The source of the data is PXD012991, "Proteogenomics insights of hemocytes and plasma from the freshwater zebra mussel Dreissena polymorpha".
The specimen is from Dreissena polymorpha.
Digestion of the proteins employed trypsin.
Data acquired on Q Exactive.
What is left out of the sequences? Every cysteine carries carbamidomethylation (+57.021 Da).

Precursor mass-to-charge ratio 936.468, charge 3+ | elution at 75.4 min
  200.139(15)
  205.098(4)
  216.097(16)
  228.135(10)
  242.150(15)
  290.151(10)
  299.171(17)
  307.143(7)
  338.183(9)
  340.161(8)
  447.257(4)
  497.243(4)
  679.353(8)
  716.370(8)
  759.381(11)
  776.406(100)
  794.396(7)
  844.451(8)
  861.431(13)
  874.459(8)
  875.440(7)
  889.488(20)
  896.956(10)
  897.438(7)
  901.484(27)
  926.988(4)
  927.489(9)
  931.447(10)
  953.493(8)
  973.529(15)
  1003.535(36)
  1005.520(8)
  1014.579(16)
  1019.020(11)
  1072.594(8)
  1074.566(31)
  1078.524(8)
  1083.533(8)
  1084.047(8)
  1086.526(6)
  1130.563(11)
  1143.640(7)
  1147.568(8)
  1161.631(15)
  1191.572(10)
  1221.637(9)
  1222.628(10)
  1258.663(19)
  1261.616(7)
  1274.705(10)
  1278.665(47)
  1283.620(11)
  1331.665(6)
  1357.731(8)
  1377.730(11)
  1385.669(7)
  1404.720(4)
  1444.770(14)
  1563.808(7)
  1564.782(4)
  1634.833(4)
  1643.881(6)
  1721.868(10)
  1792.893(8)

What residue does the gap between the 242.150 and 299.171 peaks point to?
Delta = 57.021; match: glycine (G) (residue mass 57.021).

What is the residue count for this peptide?
Residue count: 25.

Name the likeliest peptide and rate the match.
IQGQSQEMLASACELFLGKNEAQVR, confident

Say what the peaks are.
y6+ 716.370; y7+ 844.451; y8+ 901.484; y9+ 1014.579; y10+ 1161.631; y11+ 1274.705; y13+ 1563.808; y14+ 1634.833; y15+ 1721.868; y15++ 861.431; y16+ 1792.893; y16++ 896.956; y17++ 953.493; y18++ 1019.020; y19++ 1083.533; y20++ 1147.568; y23++ 1283.620; b2+ 242.150; b3+ 299.171; b10+ 1086.526; y10-H2O+ 1143.640; b5-NH3+ 497.243

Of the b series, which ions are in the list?
b2, b3 and b10.

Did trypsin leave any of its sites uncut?
Count: 1. Location: after K19.

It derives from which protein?
Band 7 domain-containing protein (DPMN_150656, A0A9D4FI36), residues 74 to 98.